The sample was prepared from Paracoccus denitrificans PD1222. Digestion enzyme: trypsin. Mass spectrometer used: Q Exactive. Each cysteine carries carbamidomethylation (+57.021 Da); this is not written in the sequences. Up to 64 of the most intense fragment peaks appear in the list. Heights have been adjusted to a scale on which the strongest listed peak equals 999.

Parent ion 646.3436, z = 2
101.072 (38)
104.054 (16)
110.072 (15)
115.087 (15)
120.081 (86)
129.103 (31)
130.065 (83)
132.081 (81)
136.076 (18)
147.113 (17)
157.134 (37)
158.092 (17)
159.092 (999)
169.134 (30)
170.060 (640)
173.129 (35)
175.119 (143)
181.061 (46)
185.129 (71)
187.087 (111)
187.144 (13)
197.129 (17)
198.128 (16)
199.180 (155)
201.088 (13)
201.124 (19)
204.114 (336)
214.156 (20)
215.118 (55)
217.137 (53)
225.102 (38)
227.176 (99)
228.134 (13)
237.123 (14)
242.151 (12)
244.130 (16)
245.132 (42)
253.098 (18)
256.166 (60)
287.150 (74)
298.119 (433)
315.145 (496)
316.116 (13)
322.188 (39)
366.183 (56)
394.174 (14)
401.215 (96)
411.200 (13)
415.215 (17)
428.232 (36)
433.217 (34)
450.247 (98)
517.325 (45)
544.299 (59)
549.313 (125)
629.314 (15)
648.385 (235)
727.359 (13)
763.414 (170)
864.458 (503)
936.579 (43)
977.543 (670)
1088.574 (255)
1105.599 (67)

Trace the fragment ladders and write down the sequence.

Precursor m/z 646.3436 at 2+ works out to 1290.673 Da neutral mass.

y ladder, starting at 19.018 for water plus a proton, read from the C-terminus:
y1 175.119: +156.101 = R
y2 322.188: +147.069 = F
y3 450.247: +128.059 = Q
y4 549.313: +99.066 = V
y5 648.385: +99.072 = V
y6 763.414: +115.029 = D
y7 864.458: +101.044 = T
y8 977.543: +113.085 = L/I
y9 1105.599: +128.056 = Q
The whole peptide (MH+) lies 186.08 above the last y ion, matching W

Reading from the N-terminal end, the b series starts at a proton (1.007):
b2 315.145: +314.138 = a gap consistent with Q + W
b3 428.232: +113.087 = L/I

Match: WQITDVVQFR, calculated mass 1290.672 Da. The mass differences alone cannot distinguish L from I.

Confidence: 99%
Fragment assignments: {"imm W": 159.092, "y8": 977.543, "y7": 864.458, "b2": 315.145, "b2-NH3": 298.119, "y9-NH3": 1088.574, "y5": 648.385, "y6": 763.414, "y1": 175.119, "y4": 549.313, "y3": 450.247, "imm F": 120.081, "a2": 287.150, "y9": 1105.599, "y9-H2O(2+)": 544.299, "y2": 322.188, "imm Q": 101.072, "b3": 428.232, "y3-NH3": 433.217, "int. QI-CO": 214.156, "y1-NH3": 158.092, "int. VQ": 228.134, "b3-NH3": 411.200, "int. QI": 242.151}